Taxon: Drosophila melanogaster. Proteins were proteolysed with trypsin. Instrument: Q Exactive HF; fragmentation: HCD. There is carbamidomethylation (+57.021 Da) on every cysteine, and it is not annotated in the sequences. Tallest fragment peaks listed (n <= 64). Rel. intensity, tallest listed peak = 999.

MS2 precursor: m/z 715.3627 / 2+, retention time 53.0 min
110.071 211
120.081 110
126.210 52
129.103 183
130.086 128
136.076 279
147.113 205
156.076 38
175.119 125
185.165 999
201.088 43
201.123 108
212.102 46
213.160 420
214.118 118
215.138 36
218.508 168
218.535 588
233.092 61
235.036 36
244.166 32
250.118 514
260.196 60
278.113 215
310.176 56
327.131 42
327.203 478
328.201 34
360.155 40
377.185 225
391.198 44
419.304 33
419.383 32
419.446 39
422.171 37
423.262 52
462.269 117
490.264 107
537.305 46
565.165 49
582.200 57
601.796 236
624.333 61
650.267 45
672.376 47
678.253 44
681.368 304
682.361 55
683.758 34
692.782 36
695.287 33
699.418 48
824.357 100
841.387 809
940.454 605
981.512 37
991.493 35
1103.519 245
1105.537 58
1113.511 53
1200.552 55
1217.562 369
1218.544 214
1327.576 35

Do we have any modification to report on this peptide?
The answer is no.

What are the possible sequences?
LVNYVCGSNYLK
Probability correct: 0.99

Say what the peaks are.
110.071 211 ?
120.081 110 ?
126.210 52 ?
129.103 183 y1-H2O
130.086 128 y1-NH3
136.076 279 immonium Y
147.113 205 y1
156.076 38 ?
175.119 125 ?
185.165 999 a2
201.088 43 ?
201.123 108 ?
212.102 46 ?
213.160 420 b2
214.118 118 int. VN
215.138 36 ?
218.508 168 ?
218.535 588 ?
233.092 61 ?
235.036 36 ?
244.166 32 ?
250.118 514 int. NY-CO
260.196 60 y2
278.113 215 int. NY
310.176 56 b3-NH3
327.131 42 ?
327.203 478 b3
328.201 34 ?
360.155 40 ?
377.185 225 int. VNY
391.198 44 int. NYL
419.304 33 ?
419.383 32 ?
419.446 39 ?
422.171 37 ?
423.262 52 y3
462.269 117 a4
490.264 107 b4
537.305 46 y4
565.165 49 ?
582.200 57 ?
601.796 236 ?
624.333 61 y5
650.267 45 ?
672.376 47 ?
678.253 44 ?
681.368 304 ?
682.361 55 ?
683.758 34 ?
692.782 36 ?
695.287 33 ?
699.418 48 ?
824.357 100 y7-NH3
841.387 809 y7
940.454 605 y8
981.512 37 ?
991.493 35 ?
1103.519 245 y9
1105.537 58 ?
1113.511 53 ?
1200.552 55 ?
1217.562 369 y10
1218.544 214 ?
1327.576 35 ?